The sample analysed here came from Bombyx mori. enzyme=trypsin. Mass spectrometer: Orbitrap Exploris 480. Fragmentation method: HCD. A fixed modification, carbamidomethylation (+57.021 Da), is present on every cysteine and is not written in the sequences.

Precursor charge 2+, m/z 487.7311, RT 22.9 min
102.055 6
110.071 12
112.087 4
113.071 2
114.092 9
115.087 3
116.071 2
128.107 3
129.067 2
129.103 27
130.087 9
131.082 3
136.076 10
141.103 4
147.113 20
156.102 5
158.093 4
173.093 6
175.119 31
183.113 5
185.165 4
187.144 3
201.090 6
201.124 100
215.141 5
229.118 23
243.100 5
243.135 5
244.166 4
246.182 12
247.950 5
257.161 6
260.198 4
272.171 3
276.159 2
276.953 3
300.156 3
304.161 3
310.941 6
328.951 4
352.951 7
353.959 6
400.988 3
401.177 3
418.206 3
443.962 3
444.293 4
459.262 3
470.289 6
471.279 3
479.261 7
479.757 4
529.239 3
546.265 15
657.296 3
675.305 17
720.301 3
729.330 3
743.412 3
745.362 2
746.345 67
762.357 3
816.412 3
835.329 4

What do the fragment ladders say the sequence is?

Taking the precursor at m/z 487.7311 with its charge of 2+, we get a neutral mass of 973.448 Da.

The y ions, taken from the C-terminus, build up from water plus a proton (19.018):
y1 175.119: +156.101 = R
y2 304.161: +129.042 = E
y3 418.206: +114.045 = N
y4 546.265: +128.059 = Q
y5 675.305: +129.040 = E
y6 746.345: +71.040 = A
MH+ minus the last y ion: 228.11 = a gap, perhaps D + L/I, or E + V, or M + P

The b series is read from the N-terminus and starts from a proton (1.007):
b2 229.118: +228.111 = a gap, perhaps D + L/I, or E + V, or M + P
b3 300.156: +71.038 = A

Putting the steps together: [228.111 Da]AEQNER. This is not a full sequence.

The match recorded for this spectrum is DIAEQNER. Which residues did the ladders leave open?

Gap 228.111 -> DI (228.111)
Total: 973.446 Da calculated, 973.448 Da from the precursor.

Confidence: confident, 99%
Peak identities:
- imm E, 102.055
- imm R-NH3, 112.087
- y1-NH3, 158.093
- y1, 175.119
- a2, 201.124
- b2, 229.118
- b3, 300.156
- y2, 304.161
- y3-NH3, 401.177
- y3, 418.206
- y4-NH3, 529.239
- y4, 546.265
- y5-H2O, 657.296
- y5, 675.305
- y6, 746.345